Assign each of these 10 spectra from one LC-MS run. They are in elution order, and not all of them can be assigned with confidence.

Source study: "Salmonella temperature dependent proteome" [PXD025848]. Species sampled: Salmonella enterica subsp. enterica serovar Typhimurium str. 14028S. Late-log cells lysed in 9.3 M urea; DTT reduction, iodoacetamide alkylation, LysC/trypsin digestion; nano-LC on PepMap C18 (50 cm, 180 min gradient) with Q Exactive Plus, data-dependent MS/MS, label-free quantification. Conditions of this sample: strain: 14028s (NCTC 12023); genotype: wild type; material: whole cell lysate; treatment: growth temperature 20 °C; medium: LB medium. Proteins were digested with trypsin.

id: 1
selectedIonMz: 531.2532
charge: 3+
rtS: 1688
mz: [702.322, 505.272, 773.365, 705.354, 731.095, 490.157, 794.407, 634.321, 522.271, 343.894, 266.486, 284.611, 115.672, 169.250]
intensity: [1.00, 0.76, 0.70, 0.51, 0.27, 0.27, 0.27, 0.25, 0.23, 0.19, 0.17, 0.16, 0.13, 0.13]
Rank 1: MVRDAEANAESDRK, probability 90%
Elemental formula: C62H106N22O25S
Precursor error: -2.7 ppm
Bonds covered: 5 of 13
Measured neutral mass: 1590.738 Da
Ions assigned: y4 505.272; y5 634.321; b6 702.322; y6 705.354; b7 773.365

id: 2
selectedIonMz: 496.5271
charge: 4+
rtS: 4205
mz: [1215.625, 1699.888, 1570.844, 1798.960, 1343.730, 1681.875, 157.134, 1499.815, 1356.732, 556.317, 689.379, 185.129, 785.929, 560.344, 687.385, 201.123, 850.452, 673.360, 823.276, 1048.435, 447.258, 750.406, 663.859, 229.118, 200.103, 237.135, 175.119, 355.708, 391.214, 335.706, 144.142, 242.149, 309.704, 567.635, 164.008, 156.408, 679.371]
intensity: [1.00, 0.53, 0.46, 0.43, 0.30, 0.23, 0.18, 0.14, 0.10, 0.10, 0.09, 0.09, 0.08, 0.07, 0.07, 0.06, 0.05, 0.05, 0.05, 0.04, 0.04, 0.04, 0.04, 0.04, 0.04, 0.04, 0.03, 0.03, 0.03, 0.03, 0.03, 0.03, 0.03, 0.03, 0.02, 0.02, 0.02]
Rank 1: ALVEAGVKPC[Carbamidomethyl]GLGARDTLR, probability 90%
Elemental formula: C84H147N27O26S
Precursor error: +3.1 ppm
Bonds covered: 7 of 18
Measured neutral mass: 1982.079 Da
Ions assigned: a2 157.134; y1 175.119; b2 185.129; internal VE 229.118; internal LGA 242.149; y12-NH3²⁺ 663.859; y14²⁺ 750.406; y15²⁺ 785.929; y16²⁺ 850.452; y11 1215.625; y12 1343.730; y14 1499.815; y15 1570.844; y16-H2O 1681.875; y16 1699.888; y17 1798.960
Probably co-isolated: ISRAQLQEIAQTK, 3+, precursor 495.95. Ions: b2 201.123; y4 447.258; b5 556.317; y5 560.344; y6 689.379

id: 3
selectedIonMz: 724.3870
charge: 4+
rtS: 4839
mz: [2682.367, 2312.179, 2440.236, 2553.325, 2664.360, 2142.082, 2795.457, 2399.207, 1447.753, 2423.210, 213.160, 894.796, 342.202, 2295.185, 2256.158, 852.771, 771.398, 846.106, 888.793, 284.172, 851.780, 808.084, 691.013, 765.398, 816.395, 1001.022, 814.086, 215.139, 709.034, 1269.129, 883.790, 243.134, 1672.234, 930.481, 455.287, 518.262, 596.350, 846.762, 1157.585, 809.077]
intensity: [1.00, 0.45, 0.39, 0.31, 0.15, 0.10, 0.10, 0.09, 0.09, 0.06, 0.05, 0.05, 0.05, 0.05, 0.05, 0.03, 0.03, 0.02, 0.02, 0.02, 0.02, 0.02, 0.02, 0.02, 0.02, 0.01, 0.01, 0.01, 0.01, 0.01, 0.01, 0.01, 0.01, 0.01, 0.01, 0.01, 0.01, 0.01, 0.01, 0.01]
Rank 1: VIELQGIAGTSAARERGEGFQQAVAAHK, probability 90%
Elemental formula: C124H204N40O40
Precursor error: +1.1 ppm
Bonds covered: 9 of 27
Measured neutral mass: 2893.519 Da
Ions assigned: b2 213.160; internal IE-CO 215.139; internal IE 243.134; y2 284.172; b3 342.202; b4 455.287; y6 596.350; y20³⁺ 691.013; y23³⁺ 771.398; y24³⁺ 814.086; y25³⁺ 851.780; y26³⁺ 894.796; y21 2142.082; y23 2312.179; y24-NH3 2423.210; y24 2440.236; y25 2553.325; y26-H2O 2664.360; y26 2682.367; y27 2795.457

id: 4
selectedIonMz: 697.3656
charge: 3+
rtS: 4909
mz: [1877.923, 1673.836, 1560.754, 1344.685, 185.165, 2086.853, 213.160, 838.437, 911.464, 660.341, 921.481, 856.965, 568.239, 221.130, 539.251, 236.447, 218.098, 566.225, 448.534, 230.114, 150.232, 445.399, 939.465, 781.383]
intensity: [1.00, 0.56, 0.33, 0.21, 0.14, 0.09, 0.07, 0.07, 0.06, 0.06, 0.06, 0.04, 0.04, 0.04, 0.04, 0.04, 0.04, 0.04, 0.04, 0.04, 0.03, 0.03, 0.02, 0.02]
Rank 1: VLGFITDAGGRTSHTSIMAR, probability 60%
Measured neutral mass: 2089.075 Da
Ions assigned: a2 185.165; b2 213.160; y18²⁺ 939.465; y13 1344.685; y15 1560.754; y16 1673.836; y18 1877.923

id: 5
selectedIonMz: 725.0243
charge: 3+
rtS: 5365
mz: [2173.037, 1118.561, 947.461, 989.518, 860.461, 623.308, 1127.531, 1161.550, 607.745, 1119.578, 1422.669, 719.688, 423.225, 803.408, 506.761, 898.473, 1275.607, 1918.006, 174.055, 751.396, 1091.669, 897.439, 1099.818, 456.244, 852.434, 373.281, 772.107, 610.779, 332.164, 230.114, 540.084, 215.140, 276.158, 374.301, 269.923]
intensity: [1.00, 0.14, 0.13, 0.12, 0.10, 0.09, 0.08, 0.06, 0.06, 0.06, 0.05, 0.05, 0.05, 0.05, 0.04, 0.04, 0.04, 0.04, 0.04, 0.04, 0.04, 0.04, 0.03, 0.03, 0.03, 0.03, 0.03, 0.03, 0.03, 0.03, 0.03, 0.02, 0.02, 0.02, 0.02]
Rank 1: AAIERDFGSVDNFKAEFEK, probability 99%
Elemental formula: C97H145N25O32
Precursor error: +1.1 ppm
Bonds covered: 9 of 18
Measured neutral mass: 2172.051 Da
Ions assigned: y2 276.158; y3 423.225; y8²⁺ 506.761; y5 623.308; y6 751.396; b7 803.408; y7 898.473; b9 947.461; y9 1127.531; b11 1161.550; b12 1275.607; b13 1422.669

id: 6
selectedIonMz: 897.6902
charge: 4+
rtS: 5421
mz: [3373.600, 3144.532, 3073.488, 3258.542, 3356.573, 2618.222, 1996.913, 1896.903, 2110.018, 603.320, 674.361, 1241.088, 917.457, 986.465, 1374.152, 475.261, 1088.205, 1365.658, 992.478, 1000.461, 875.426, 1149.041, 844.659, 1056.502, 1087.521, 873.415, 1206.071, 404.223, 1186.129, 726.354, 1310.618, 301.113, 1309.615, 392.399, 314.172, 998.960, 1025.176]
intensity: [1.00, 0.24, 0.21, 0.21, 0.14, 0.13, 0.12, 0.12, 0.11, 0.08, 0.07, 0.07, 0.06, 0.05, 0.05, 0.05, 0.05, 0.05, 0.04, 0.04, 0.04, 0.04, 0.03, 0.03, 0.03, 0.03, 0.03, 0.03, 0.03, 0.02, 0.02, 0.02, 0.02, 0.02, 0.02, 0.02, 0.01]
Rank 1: TLNDAVEVKHADNALTFGPRDGYADGWAQAGTAR, probability 90%
Elemental formula: C155H235N47O52
Precursor error: +3.6 ppm
Bonds covered: 12 of 33
Measured neutral mass: 3586.732 Da
Ions assigned: internal NDA 301.113; y4 404.223; y5 475.261; y6 603.320; y7 674.361; y25³⁺ 873.415; y9 917.457; y19²⁺ 998.960; y29³⁺ 1025.176; y24²⁺ 1241.088; y25²⁺ 1309.615; y19 1996.913; y20 2110.018; y25 2618.222; y29 3073.488; y30 3144.532; y32-NH3 3356.573; y32 3373.600

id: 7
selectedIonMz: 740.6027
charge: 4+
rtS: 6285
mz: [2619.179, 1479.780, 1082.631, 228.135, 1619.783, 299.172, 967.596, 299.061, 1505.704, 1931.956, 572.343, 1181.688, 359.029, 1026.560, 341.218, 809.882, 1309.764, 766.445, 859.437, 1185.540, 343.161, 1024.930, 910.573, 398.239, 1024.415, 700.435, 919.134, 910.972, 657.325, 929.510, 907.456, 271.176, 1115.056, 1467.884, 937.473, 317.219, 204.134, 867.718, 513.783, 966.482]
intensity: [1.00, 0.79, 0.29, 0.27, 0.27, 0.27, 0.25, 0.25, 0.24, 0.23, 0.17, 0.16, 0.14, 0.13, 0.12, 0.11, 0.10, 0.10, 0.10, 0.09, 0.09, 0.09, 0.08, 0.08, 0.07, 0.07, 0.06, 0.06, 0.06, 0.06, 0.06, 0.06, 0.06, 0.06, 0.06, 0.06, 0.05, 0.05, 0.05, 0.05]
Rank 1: NLIPPTM[Oxidation]WGYNDDIKDYGYDPEKAK, probability 85%
Elemental formula: C134H195N31O43S
Precursor error: +2.4 ppm
Bonds covered: 6 of 24
Measured neutral mass: 2958.382 Da
Ions assigned: b2 228.135; b3 341.218; y5 572.343; y11²⁺ 657.325; y8 907.456; y10 1185.540; y22 2619.179

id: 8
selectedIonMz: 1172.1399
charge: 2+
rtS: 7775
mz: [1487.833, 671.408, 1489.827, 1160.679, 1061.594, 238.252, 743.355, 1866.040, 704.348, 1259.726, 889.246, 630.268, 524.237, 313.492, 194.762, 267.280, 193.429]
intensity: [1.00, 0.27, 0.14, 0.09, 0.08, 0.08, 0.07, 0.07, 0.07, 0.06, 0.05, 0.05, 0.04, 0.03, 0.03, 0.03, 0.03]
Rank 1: AIIDSADGLPMVVYNIPALSGVK, probability 90%
Elemental formula: C106H175N25O32S
Precursor error: +4.1 ppm
Bonds covered: 6 of 22
Measured neutral mass: 2342.265 Da
Ions assigned: y7 671.408; b8 743.355; y10 1061.594; y11 1160.679; y12 1259.726; y14 1487.833

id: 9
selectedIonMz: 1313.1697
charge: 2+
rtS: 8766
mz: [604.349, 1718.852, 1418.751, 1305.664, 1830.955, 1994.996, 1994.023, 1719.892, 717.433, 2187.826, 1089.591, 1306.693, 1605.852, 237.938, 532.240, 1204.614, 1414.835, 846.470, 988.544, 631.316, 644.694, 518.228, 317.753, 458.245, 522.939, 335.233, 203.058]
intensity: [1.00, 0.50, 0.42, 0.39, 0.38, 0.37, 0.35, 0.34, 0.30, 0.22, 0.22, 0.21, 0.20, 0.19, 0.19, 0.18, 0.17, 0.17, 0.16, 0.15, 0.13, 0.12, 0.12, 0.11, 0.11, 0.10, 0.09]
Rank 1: IETGMVYINWLTDTAAELPFGGVK, probability 90%
Elemental formula: C121H185N27O36S
Precursor error: +2.0 ppm
Bonds covered: 11 of 23
Measured neutral mass: 2624.325 Da
Ions assigned: b5 532.240; y6 604.349; b6 631.316; y7 717.433; y8 846.470; y10 988.544; y11 1089.591; y12 1204.614; y13 1305.664; y14 1418.751; y16 1718.852; y18 1994.996

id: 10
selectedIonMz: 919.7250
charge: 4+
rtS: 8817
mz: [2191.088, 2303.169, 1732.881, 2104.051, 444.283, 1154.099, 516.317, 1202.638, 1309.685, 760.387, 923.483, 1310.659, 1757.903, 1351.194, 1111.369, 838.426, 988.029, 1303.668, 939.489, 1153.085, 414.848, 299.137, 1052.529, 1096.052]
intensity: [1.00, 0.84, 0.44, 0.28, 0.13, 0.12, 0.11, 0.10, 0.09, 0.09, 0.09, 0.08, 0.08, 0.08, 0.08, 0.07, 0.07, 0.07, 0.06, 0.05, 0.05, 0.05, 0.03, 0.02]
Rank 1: AMLQDIATLTGGTVISEEIGMELEKATLEDLGQAK, probability 60%
Measured neutral mass: 3674.871 Da
Ions assigned: y5 516.317; y7 760.387; y15²⁺ 838.426; y17²⁺ 923.483; b9-H2O 939.489; y19²⁺ 1052.529; y20²⁺ 1096.052; y25²⁺ 1309.685; y26-H2O²⁺ 1351.194; y16 1732.881; y19 2104.051; y20 2191.088